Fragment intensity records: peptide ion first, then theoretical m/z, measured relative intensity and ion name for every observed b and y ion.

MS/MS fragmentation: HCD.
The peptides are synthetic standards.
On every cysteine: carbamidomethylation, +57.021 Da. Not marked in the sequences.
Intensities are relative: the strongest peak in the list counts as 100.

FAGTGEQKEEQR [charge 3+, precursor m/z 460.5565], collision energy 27
peak 581.278 100 [y10++]
peak 616.797 57 [y11++]
peak 219.113 13 [b2+]
peak 502.244 10 [y8++]
peak 552.768 7 [y9++]
peak 303.178 5 [y2+]
peak 561.263 5 [y4+]
peak 689.358 4 [y5+]
peak 817.416 3 [y6+]
peak 409.212 2 [y6++]
peak 432.220 2 [y3+]
peak 175.119 1 [y1+]
peak 1003.480 1 [y8+]

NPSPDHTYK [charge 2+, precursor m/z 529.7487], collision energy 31
peak 760.362 100 [y6+]
peak 472.727 66 [y8++]
peak 212.103 49 [b2+]
peak 847.394 37 [y7+]
peak 424.201 25 [y7++]
peak 548.283 20 [y4+]
peak 380.685 16 [y6++]
peak 147.113 12 [y1+]
peak 299.135 9 [b3+]
peak 310.176 9 [y2+]
peak 411.224 8 [y3+]
peak 944.447 8 [y8+]
peak 663.310 6 [y5+]
peak 749.321 2 [b7+]
peak 648.274 1 [b6+]
peak 912.385 1 [b8+]

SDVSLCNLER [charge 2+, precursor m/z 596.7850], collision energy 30
peak 891.435 100 [y7+]
peak 691.319 62 [y5+]
peak 804.403 39 [y6+]
peak 203.066 21 [b2+]
peak 302.135 15 [b3+]
peak 531.289 14 [y4+]
peak 175.119 12 [y1+]
peak 990.504 12 [y8+]
peak 389.167 9 [b4+]
peak 304.162 7 [y2+]
peak 402.705 3 [y6++]
peak 417.246 3 [y3+]
peak 495.755 3 [y8++]
peak 446.221 1 [y7++]
peak 502.251 1 [b5+]

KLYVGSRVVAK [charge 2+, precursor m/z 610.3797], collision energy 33
peak 978.573 100 [y9+]
peak 1091.657 46 [y10+]
peak 716.441 45 [y7+]
peak 815.510 40 [y8+]
peak 489.790 11 [y9++]
peak 546.332 11 [y10++]
peak 242.186 9 [b2+]
peak 147.113 8 [y1+]
peak 218.150 7 [y2+]
peak 1073.647 7 [b10+]
peak 1002.609 6 [b9+]
peak 405.250 5 [b3+]
peak 504.318 5 [b4+]
peak 659.420 5 [y6+]
peak 501.808 4 [b9++]
peak 537.327 4 [b10++]
peak 804.473 3 [b7+]
peak 903.541 3 [b8+]
peak 317.218 2 [y3+]
peak 452.274 1 [b8++]
peak 572.388 1 [y5+]